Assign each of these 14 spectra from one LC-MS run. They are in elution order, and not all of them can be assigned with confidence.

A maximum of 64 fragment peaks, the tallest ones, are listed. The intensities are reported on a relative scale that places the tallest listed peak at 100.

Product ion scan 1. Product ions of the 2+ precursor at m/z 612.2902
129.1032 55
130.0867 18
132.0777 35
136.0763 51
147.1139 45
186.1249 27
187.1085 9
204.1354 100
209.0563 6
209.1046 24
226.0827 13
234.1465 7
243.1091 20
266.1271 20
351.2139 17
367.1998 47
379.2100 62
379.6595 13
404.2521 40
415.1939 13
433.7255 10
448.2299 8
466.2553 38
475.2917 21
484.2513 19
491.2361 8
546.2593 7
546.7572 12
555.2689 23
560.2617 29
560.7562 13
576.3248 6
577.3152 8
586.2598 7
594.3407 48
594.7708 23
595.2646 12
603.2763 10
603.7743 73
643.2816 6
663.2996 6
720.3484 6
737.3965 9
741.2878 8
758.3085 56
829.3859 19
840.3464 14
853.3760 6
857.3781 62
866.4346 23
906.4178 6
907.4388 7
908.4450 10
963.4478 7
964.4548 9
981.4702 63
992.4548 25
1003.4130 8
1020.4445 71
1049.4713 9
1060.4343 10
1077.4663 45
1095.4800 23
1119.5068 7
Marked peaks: 147.11 y1, 204.14 y2, 367.20 y3, 737.40 y6, 866.43 y7, 433.73 y7++, 981.47 y8, 491.24 y8++, 555.27 y9++, 243.11 b2, 643.28 b5, 758.31 b6, 379.66 b6++, 857.38 b7, 1020.44 b8, 1077.47 b9, 129.10 y1-H2O, 130.09 y1-NH3, 186.12 y2-H2O, 187.11 y2-NH3, 963.45 y8-H2O, 546.26 y9-H2O++, 546.76 y9-NH3++, 226.08 b2-NH3, 741.29 b6-NH3, 840.35 b7-NH3, 1003.41 b8-NH3, 1060.43 b9-NH3, 829.39 a7, 992.45 a8, 1049.47 a9, 603.77 parent-NH3++, 136.08 imm. Y
Top hit: NQDERDVYGK [99%]
Modifications: none; Calculated monoisotopic mass: 1222.5578 Da; Residues whose order the peaks leave open: none

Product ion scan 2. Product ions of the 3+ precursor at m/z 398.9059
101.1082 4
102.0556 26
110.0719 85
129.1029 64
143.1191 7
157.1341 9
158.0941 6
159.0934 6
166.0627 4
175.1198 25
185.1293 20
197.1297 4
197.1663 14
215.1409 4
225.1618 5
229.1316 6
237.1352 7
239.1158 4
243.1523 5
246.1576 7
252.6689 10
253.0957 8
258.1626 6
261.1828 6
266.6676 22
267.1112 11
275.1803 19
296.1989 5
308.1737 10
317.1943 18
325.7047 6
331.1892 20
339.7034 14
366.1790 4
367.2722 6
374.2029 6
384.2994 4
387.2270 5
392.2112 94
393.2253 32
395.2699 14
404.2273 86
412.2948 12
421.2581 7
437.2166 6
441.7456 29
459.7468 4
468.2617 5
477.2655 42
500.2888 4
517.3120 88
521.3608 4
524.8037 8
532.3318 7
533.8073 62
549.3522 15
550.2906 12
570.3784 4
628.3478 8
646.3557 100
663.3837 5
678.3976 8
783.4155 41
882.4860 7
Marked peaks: 175.12 y1, 246.16 y2, 317.19 y3, 404.23 y4, 517.31 y5, 646.36 y6, 783.42 y7, 392.21 y7++, 882.49 y8, 441.75 y8++, 477.27 y9++, 533.81 y10++, 412.29 b4, 549.35 b5, 275.18 b5++, 678.40 b6, 339.70 b6++, 158.09 y1-NH3, 229.13 y2-NH3, 500.29 y5-NH3, 628.35 y6-H2O, 468.26 y9-H2O++, 524.80 y10-H2O++, 225.16 b2-NH3, 296.20 b3-NH3, 395.27 b4-NH3, 532.33 b5-NH3, 266.67 b5-NH3++, 331.19 b6-NH3++, 101.11 a1, 384.30 a4, 521.36 a5, 157.13 internal LA-CO, 185.13 internal LA, 237.14 internal VH, 239.12 internal HE-CO, 267.11 internal HE, 308.17 internal AVH, 366.18 internal VHE, 421.26 internal LAVH, 437.22 internal AVHE, 102.06 imm. E, 110.07 imm. H
Top hit: KLAVHELSAAR [99%]
Modifications: none; Calculated monoisotopic mass: 1193.6881 Da; Residues whose order the peaks leave open: none

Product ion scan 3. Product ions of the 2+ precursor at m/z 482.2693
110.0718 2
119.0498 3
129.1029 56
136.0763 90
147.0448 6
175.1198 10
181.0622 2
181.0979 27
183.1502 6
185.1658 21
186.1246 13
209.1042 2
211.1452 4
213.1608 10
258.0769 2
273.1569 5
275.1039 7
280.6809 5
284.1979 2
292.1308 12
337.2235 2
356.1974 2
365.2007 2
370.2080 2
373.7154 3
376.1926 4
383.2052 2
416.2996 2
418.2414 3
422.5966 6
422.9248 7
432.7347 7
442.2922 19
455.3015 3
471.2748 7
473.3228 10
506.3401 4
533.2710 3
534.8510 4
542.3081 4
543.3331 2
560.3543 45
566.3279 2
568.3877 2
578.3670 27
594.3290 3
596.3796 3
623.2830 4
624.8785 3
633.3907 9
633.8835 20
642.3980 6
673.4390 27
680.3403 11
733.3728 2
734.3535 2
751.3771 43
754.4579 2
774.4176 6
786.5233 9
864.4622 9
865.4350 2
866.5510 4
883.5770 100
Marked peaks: 418.24 y3, 533.27 y4, 680.34 y5, 751.38 y6, 376.19 y6++, 864.46 y7, 432.73 y7++, 213.16 b2, 284.20 b3, 129.10 y1-H2O, 733.37 y6-H2O, 734.35 y6-NH3, 185.17 a2
Top hit: VLAFDRDK [99%]
Modifications: none; Calculated monoisotopic mass: 962.5185 Da; Residues whose order the peaks leave open: R6-K8
Probable second peptide in the scan: YQSGKPIISGLKR (3+, m/z 482.96): 175.12 y1, 292.13 b2, 416.30 y3, 473.32 y4, 560.35 y5, 673.44 y6, 774.42 b7, 786.52 y7, 883.58 y8

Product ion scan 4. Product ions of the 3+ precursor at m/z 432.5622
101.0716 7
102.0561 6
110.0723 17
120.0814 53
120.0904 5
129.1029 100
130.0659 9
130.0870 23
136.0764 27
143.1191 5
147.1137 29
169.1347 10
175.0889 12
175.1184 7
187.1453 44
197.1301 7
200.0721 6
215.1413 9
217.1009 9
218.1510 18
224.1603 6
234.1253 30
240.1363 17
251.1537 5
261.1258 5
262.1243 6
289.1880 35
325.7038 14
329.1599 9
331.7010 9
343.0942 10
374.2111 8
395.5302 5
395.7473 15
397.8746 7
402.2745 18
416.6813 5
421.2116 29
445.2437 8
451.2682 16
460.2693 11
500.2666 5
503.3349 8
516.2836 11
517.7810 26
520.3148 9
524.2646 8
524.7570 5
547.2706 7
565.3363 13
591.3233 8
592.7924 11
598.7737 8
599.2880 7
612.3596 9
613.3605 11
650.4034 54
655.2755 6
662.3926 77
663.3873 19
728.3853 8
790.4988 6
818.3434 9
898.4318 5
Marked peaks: 147.11 y1, 218.15 y2, 289.19 y3, 402.27 y4, 565.34 y5, 662.39 y6, 331.70 y6++, 395.75 y7++, 460.27 y8++, 517.78 y9++, 591.32 y10++, 262.12 b2, 129.10 y1-H2O, 130.09 y1-NH3, 451.27 y8-H2O++, 234.13 a2, 261.13 internal PY, 374.21 internal PYI, 516.28 internal PYIAA, 102.06 imm. E, 120.08 imm. F, 136.08 imm. Y
Top hit: NFDEKPYIAAK [99%]
Modifications: none; Calculated monoisotopic mass: 1294.6558 Da; Residues whose order the peaks leave open: none

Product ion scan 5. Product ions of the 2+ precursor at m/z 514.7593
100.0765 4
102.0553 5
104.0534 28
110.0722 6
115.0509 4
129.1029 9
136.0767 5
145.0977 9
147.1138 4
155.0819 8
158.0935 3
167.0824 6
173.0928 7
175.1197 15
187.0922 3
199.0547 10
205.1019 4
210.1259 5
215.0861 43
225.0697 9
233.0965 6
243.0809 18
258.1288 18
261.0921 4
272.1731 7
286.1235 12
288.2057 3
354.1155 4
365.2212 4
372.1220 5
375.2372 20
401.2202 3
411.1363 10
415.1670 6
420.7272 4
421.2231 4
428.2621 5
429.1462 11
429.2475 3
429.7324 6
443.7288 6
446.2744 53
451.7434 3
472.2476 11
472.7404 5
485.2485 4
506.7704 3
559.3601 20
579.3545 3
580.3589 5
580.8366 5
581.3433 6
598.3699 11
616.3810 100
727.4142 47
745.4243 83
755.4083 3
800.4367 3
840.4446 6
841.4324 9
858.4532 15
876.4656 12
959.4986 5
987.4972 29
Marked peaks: 147.11 y1, 365.22 y3, 579.35 y5, 115.05 b2, 129.10 y1-H2O, 136.08 imm. Y
Top hit: GGDGYTLFAK [90%]
Modifications: none; Calculated monoisotopic mass: 1027.4975 Da; Residues whose order the peaks leave open: D3-Y5, T6-L7, F8-A9

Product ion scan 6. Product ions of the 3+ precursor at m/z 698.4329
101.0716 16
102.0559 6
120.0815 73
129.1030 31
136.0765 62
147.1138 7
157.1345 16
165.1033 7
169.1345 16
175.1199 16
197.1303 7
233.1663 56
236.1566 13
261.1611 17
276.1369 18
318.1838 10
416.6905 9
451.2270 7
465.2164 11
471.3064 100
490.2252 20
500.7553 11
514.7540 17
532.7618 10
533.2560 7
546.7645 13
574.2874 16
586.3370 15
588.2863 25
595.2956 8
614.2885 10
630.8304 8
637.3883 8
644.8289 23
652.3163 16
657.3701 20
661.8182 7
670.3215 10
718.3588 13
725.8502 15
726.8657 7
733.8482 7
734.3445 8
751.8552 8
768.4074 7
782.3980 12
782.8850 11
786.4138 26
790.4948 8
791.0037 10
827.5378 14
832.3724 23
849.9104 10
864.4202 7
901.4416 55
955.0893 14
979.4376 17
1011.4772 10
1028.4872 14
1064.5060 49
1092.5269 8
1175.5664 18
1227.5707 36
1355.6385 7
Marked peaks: 147.11 y1, 827.54 y9, 790.49 y16++, 955.09 y20++, 129.10 y1-H2O, 157.13 a2, 791.00 y16++ isotope
Top hit: ALGGSKPLVVTDKGVVAAGILK [60%] / none of these [40%]
Probable second peptide in the scan: IFGVQSHHADPVFQYYDEADPAKR (4+, m/z 698.34): 175.12 y1, 261.16 b2, 318.18 b3, 471.31 y4, 657.37 y6, 786.41 y7, 901.44 y8, 1064.51 y9, 1092.53 b10, 1227.57 y10

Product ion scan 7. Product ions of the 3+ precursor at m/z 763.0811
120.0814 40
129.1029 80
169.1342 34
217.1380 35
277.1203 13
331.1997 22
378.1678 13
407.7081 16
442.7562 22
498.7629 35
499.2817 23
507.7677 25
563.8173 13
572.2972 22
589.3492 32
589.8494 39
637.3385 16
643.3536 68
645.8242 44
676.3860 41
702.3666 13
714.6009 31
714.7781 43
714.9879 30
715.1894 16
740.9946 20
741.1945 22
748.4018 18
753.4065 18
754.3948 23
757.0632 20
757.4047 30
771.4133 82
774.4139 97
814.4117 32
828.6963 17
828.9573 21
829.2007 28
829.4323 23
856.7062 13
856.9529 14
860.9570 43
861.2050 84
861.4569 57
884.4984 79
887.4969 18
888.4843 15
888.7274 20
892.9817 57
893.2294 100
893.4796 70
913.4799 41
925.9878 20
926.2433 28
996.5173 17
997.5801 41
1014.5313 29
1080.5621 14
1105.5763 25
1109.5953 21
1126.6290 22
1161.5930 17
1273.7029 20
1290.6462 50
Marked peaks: 643.35 y6, 771.41 y7, 884.50 y8, 442.76 y8++, 997.58 y9, 1126.63 y10, 563.82 y10++, 1273.70 y11, 814.41 b7, 407.71 b7++, 913.48 b8, 1014.53 b9, 507.77 b9++, 1161.59 b10, 1290.65 b11, 645.82 b11++, 702.37 b12++, 129.10 y1-H2O, 753.41 y7-H2O, 754.39 y7-NH3, 1109.60 y10-NH3, 856.95 y15-H2O++, 996.52 b9-H2O, 498.76 b9-H2O++, 572.30 b10-H2O++, 757.06 parent-H2O+++, 757.40 parent-NH3+++, 277.12 internal FE, 378.17 internal TFE, 120.08 imm. F
Top hit: TLREGEQVTFEILQGERGPK [90%]
Modifications: none; Calculated monoisotopic mass: 2286.1968 Da; Residues whose order the peaks leave open: T1-Q7, G15-K20

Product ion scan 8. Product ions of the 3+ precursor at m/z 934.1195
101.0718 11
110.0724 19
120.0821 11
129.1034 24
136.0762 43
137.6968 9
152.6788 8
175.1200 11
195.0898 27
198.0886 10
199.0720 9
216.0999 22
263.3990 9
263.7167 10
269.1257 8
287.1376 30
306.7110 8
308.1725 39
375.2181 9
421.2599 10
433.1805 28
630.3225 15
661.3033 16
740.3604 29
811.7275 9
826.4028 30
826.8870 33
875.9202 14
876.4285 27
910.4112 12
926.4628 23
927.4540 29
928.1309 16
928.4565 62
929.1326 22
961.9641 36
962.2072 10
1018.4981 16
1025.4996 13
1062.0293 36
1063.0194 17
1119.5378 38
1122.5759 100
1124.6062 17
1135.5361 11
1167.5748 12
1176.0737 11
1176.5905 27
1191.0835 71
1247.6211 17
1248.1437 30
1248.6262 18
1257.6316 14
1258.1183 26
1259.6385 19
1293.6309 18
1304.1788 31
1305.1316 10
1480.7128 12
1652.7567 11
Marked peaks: 175.12 y1, 1025.50 y11, 1122.58 y12, 1259.64 y13, 630.32 y13++, 740.36 y15++, 826.40 y17++, 875.92 y18++, 926.46 y19++, 961.96 y20++, 1018.50 y21++, 1062.03 y22++, 1119.54 y23++, 1176.07 y24++, 1257.63 y25++, 216.10 b2, 287.14 b3, 1167.57 y24-NH3++, 1248.63 y25-H2O++, 198.09 b2-H2O, 199.07 b2-NH3, 269.13 b3-H2O, 433.18 b4-NH3, 1305.13 b27-NH3++, 101.07 a1, 928.13 parent-H2O+++, 928.46 parent-NH3+++, 110.07 imm. H, 120.08 imm. F, 136.08 imm. Y, 876.43 y18++ isotope
Top hit: QSAYLDSLATVGDGYHPGAAGYAAFAAR [90%]
Modifications: none; Calculated monoisotopic mass: 2799.3253 Da; Residues whose order the peaks leave open: Q1-S2, G12-D13, G14-Y15, G18-A27

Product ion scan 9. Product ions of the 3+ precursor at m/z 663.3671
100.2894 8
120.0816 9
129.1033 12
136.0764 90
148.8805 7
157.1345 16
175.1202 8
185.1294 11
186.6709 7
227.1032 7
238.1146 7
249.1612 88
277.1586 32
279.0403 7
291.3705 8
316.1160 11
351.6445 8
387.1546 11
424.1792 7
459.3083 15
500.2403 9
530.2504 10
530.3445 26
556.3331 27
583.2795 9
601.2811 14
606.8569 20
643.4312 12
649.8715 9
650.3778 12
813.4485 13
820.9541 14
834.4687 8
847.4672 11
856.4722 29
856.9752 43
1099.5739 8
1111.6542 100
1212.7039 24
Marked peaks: 459.31 y4, 530.34 y5, 643.43 y6, 1111.65 y10, 556.33 y10++, 1212.70 y11, 606.86 y11++, 820.95 y15++, 856.47 y16++, 277.16 b2, 129.10 y1-H2O, 847.47 y16-H2O++, 249.16 a2, 157.13 internal LA-CO, 185.13 internal LA, 227.10 internal PE, 316.12 internal GEE, 387.15 internal AGEE, 136.08 imm. Y, 856.98 y16++ isotope
Top hit: YLAGEELTPEELIAGVRK [90%]
Modifications: none; Calculated monoisotopic mass: 1987.0626 Da; Residues whose order the peaks leave open: Y1-L2, G4-L7, P9-L12, G15-K18

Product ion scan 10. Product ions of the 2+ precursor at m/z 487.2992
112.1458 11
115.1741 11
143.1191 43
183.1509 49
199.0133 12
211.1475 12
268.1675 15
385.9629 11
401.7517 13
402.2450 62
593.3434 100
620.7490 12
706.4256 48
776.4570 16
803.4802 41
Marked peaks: 593.34 y5, 706.43 y6, 803.48 y7, 402.25 y7++, 268.17 b3, 143.12 a2
Top hit: GLPLGFLTR [90%]
Modifications: none; Calculated monoisotopic mass: 972.5757 Da; Residues whose order the peaks leave open: G1-L2, G5-R9

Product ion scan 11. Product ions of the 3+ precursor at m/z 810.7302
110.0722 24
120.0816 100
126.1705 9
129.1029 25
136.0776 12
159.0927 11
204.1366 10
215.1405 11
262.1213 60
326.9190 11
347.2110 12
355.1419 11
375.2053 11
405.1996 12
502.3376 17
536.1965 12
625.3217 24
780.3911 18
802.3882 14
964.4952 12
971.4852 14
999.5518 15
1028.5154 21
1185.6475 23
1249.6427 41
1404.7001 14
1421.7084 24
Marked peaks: 204.14 y2, 502.34 y5, 1249.64 y12, 625.32 y12++, 1421.71 y14, 1028.52 y20++, 262.12 b3, 375.21 b4, 129.10 y1-H2O, 1404.70 y14-NH3, 347.21 a4, 120.08 imm. F
Top hit: GGFLDFDSAVATPDMM(+15.99)ASVGKIGK [50%] / GGFLDFDSAVATPDM(+15.99)MASVGKIGK [40%]

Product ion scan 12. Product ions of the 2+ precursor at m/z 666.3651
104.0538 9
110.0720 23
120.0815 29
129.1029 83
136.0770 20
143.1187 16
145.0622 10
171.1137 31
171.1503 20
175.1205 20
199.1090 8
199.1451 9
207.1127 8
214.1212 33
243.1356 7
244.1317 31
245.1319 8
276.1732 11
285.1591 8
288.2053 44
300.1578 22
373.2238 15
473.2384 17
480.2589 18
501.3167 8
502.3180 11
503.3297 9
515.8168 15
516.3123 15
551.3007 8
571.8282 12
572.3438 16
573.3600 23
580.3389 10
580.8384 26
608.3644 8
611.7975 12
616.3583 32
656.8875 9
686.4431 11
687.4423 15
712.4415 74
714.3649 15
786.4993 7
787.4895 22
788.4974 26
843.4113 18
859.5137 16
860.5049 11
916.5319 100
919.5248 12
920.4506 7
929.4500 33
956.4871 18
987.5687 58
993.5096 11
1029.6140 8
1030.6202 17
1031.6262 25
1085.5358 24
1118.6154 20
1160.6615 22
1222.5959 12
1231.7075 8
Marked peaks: 175.12 y1, 288.21 y2, 712.44 y6, 859.51 y7, 916.53 y8, 987.57 y9, 1118.62 y10, 214.12 b3, 551.30 y10-NH3++, 104.05 imm. M, 120.08 imm. F
Top hit: GGVMAGFPLVDIR [99%]
Modifications: none; Calculated monoisotopic mass: 1330.7067 Da; Residues whose order the peaks leave open: G1-V3, P8-D11
Probable second peptide in the scan: SGVVVSFKPFLDYHEIEYAGFTR (4+, m/z 666.09): 145.06 b2, 244.13 b3, 480.26 y4, 714.36 y6, 843.41 y7, 956.49 y8, 1085.54 y9, 1222.60 y10

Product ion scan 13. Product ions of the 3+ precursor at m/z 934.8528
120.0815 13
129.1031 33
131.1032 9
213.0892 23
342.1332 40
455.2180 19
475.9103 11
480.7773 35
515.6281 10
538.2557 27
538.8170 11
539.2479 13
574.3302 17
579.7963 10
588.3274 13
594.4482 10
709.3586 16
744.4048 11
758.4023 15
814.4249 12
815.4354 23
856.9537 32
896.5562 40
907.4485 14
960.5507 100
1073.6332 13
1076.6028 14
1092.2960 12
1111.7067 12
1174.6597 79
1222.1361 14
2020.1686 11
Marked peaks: 960.55 y8, 480.78 y8++, 1073.63 y9, 1174.66 b11, 758.40 b14++, 129.10 y1-H2O, 896.56 y8-CH4SO, 120.08 b3-H2O++, 815.44 b8-H2O, 856.95 b16-NH3++, 213.09 internal PD, 342.13 internal PDE, 455.22 internal PDEI
Top hit: AKGYIDKGELVPDEITIPM(+15.99)ILETLK [60%] / none of these [40%]

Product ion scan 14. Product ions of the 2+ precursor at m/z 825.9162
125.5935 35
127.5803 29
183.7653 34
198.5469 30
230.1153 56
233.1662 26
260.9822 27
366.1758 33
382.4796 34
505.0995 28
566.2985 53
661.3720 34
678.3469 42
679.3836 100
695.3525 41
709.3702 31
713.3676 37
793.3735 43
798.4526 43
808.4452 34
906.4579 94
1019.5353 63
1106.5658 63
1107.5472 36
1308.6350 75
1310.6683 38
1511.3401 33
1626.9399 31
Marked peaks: 678.35 y6, 793.37 y7, 906.46 y8, 1019.54 y9, 1106.57 y10, 1308.64 y12, 230.12 b3
Top hit: AGTLSDSILDMMAGIR [90%]
Modifications: none; Calculated monoisotopic mass: 1649.8117 Da; Residues whose order the peaks leave open: A1-T3, S5-D6, M11-R16

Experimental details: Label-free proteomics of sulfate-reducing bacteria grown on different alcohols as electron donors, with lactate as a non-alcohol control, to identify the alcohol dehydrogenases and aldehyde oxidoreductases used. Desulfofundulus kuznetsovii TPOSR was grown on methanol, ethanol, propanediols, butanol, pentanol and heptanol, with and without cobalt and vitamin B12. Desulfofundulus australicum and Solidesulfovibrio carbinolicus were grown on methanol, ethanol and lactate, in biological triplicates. Mid-exponential cells pelleted, sonicated, reduced (DTT), urea-denatured, acrylamide-alkylated, protein aggregation capture on magnetic beads, on-bead trypsin digestion, C8 cleanup; label-free nLC-MS/MS on Orbitrap Exploris 480. Sample details: material: cells; genotype: wild type; treatment: electron donor: ethanol; dose: 20 mM; medium: sulfate basal medium with cobalt and vitamin B12; time: mid-exponential phase. Protease: trypsin. The measurements used Orbitrap Exploris 480 as the mass spectrometer and HCD for fragmentation.